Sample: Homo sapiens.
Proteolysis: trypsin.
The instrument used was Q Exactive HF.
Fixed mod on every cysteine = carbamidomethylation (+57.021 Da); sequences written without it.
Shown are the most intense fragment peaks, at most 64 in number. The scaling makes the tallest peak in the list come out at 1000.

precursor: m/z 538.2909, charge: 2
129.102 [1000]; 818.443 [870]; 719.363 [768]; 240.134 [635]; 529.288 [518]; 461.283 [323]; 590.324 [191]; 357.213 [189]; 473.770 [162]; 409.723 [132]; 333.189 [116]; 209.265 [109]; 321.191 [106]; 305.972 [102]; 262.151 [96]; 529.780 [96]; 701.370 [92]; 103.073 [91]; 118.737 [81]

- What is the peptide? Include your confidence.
  * EKVEEKASR (confidence 99%)

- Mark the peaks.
  240.134	b2-H2O
262.151	y2
333.189	y3
357.213	b3
409.723	y7++
461.283	y4
473.770	y8++
529.288	parent-H2O++
529.780	parent-NH3++
590.324	y5
719.363	y6
818.443	y7

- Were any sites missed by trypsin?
  2 missed, following K2 and K6.

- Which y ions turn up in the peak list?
  y2, y3, y4, y5, y6, y7 and y8.